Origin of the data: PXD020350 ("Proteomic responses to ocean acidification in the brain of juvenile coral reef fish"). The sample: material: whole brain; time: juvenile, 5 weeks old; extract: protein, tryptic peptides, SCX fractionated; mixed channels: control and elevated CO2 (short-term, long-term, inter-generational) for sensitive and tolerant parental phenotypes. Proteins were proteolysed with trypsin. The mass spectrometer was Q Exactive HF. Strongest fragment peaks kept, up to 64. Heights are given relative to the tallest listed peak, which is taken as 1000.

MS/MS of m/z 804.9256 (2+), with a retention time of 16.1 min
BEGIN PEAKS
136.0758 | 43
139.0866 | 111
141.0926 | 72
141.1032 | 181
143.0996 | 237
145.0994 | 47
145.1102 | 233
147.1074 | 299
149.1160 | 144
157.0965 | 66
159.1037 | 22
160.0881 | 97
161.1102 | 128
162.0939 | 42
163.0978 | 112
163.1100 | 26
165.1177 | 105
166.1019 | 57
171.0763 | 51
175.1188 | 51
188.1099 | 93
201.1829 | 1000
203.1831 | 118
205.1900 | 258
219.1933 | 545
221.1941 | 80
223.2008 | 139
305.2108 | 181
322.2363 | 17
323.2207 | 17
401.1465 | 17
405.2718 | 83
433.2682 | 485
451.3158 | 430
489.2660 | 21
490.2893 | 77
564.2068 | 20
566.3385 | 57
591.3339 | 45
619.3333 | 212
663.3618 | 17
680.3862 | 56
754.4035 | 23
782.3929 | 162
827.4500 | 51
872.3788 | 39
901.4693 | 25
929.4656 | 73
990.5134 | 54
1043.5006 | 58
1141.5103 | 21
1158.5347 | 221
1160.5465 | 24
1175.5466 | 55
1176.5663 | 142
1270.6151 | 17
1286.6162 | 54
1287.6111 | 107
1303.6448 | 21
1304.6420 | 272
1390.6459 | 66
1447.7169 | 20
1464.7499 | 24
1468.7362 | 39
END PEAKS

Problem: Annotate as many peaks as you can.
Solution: imm. Y at 136.0758, whole tag at 305.2108, a1 at 405.2718, b1 at 433.2682, y1 at 451.3158, b2 at 490.2893, y2 at 566.3385, a3 at 591.3339, b3 at 619.3333, y3-NH3 at 663.3618, y3 at 680.3862, a4 at 754.4035, b4 at 782.3929, y4 at 827.4500, a5 at 901.4693, b5 at 929.4656, y5 at 990.5134, b6 at 1043.5006, b7-NH3 at 1141.5103, b7 at 1158.5347, y7 at 1176.5663

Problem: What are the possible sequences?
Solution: {"[iTRAQ8plex]-QGEYFNDK[iTRAQ8plex]": "99%"}

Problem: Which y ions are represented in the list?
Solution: y1, y2, y3, y4, y5 and y7.

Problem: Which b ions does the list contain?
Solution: b1, b2, b3, b4, b5, b6 and b7.

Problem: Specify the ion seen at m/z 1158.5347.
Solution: m/z 1158.5347 is identified as b7, representing the first 7 residues (QGEYFND), charge 1+.